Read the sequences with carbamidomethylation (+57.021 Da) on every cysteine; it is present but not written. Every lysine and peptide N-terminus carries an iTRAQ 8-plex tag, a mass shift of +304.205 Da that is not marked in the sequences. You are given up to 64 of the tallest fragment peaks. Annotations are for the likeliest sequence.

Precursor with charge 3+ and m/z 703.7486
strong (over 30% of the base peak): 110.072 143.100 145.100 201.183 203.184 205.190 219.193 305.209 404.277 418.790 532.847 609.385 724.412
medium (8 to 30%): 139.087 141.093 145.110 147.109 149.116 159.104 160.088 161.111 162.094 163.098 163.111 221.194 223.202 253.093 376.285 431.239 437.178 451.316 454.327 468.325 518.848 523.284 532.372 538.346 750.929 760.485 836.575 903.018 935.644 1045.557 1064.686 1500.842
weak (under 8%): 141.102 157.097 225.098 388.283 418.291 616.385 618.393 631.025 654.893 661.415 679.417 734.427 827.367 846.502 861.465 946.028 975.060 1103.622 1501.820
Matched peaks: {"451.32": "y1 +K", "538.35": "y2 +S", "609.39": "y3 +A", "724.41": "y4 +D", "861.47": "y5 +H", "431.24": "y5²⁺", "1045.56": "y7 +PS", "523.28": "y7²⁺", "404.28": "b1 +V", "836.58": "b2 +K", "418.79": "b2²⁺", "935.64": "b3 +V", "468.33": "b3²⁺", "1064.69": "b4 +E", "532.85": "b4²⁺", "1500.84": "b8", "750.93": "b8²⁺", "376.29": "a1", "437.18": "PSHD internal", "661.42": "KVE internal", "110.07": "imm(H)", "305.21": "tag ion"}
Best match: VKVEPSHDASK
Probability correct: 99%
Formula: C72[13C]21H157N24[15N]3O27; Monoisotopic mass: 2108.2358 Da; Error: -5.6 ppm; Intensity explained: 42%; Protein: Filamin-A (FLNA, P21333)

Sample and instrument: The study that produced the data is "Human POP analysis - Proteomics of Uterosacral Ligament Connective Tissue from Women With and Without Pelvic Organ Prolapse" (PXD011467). organism=Homo sapiens. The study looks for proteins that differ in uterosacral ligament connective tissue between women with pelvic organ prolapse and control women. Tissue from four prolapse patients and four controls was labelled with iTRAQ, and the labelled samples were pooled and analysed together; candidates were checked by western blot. Sample conditions: material: uterosacral ligament connective tissue. Cleavage enzyme: trypsin. What were the spectra measured on? Q Exactive.